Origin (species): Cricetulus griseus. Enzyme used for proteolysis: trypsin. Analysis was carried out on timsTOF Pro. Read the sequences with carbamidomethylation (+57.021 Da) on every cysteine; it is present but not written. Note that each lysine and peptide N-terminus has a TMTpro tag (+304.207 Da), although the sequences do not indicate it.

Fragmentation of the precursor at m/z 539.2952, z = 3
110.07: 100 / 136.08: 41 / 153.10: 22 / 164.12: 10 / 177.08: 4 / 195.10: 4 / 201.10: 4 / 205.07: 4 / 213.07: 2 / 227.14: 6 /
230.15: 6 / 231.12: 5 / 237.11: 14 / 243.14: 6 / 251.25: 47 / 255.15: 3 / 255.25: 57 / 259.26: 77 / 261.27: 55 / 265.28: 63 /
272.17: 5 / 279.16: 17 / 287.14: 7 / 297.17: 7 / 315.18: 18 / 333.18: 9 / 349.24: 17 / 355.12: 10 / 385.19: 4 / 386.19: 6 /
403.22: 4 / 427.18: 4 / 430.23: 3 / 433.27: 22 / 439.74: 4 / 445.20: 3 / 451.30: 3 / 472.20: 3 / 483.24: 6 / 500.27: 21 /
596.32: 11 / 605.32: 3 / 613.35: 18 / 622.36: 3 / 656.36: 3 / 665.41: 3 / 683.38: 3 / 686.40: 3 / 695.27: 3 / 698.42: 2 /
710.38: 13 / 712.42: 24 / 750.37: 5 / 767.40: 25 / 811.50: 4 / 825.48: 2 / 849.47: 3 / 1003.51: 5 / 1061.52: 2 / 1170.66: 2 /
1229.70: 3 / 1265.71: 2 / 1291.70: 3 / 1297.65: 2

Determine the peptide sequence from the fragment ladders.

The precursor at m/z 539.2952, charge 3+, has a neutral mass of 1614.864 Da.

For the y series, read from the C-terminus and start from water plus a proton (19.018):
y2 272.17: +253.15 = a gap that may be P + R (this step gives no order)
y3 403.22: +131.05 = M
y4 500.27: +97.05 = P
y5 613.35: +113.08 = L/I
y6 712.42: +99.07 = V
y7 849.47: +137.05 = H
How far from the last y ion to MH+? 766.40 = a stretch of undetermined residues

In the b series, reading runs from the N-terminus and begins at a proton (1.007):
b1 433.27: +432.26 = Q with the terminal +304.21
b3 710.38: +277.11 = a gap that may be N + Y (this step gives no order)
b4 767.40: +57.02 = G
b6 1003.51: +236.11 = a gap that may be H + V (this step gives no order)

What the steps support is Q(277.11 Da)GHVLPM(253.15 Da); they leave the rest open. Leu and Ile weigh the same, so both are written L.

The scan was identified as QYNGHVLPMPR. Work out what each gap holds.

- YN: calculated 277.106, observed 277.11
- PR: calculated 253.154, observed 253.15
Total: 1614.863 Da calculated, 1614.864 Da from the precursor.

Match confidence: 99%
Peak identities:
immonium H: 110.07
immonium Y: 136.08
y2-NH3: 255.15
y2: 272.17
y3-NH3: 386.19
y3: 403.22
b1: 433.27
int(YNGH): 472.20
y4-NH3: 483.24
y4: 500.27
y5-NH3: 596.32
y5: 613.35
b3: 710.38
y6: 712.42
b4-NH3: 750.37
b4: 767.40
y7: 849.47
b6: 1003.51